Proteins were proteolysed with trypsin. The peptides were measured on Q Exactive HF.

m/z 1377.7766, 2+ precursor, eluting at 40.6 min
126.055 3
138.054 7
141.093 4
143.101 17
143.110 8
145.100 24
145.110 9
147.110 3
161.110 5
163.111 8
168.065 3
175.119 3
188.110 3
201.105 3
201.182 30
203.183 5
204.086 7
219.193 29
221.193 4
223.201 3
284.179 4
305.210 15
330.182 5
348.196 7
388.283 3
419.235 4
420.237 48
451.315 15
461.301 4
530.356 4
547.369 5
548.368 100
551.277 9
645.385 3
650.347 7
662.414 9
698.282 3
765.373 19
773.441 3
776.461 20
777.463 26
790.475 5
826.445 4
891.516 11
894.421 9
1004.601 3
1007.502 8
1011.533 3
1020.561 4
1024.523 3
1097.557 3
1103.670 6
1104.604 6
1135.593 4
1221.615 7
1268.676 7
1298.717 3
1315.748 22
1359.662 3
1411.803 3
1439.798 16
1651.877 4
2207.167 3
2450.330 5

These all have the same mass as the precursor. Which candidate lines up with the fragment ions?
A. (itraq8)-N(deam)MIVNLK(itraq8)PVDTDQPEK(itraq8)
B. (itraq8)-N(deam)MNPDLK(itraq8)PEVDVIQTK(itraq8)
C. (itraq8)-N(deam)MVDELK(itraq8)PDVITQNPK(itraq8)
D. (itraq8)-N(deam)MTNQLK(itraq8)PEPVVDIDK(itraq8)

C; (itraq8)-N(deam)MVDELK(itraq8)PDVITQNPK(itraq8).

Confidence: confident, 99%
Fragment matches:
451.315	y1
548.368	y2
662.414	y3
790.475	y4
891.516	y5
1004.601	y6
1103.670	y7
1315.748	y9
420.237	b1
551.277	b2
650.347	b3
765.373	b4
894.421	b5
1007.502	b6
1439.798	b7
1651.877	b9
826.445	b9(2+)
2207.167	b14
530.356	y2-18
645.385	y3-17
773.441	y4-17
1298.717	y9-17
1411.803	a7
305.210	intact tag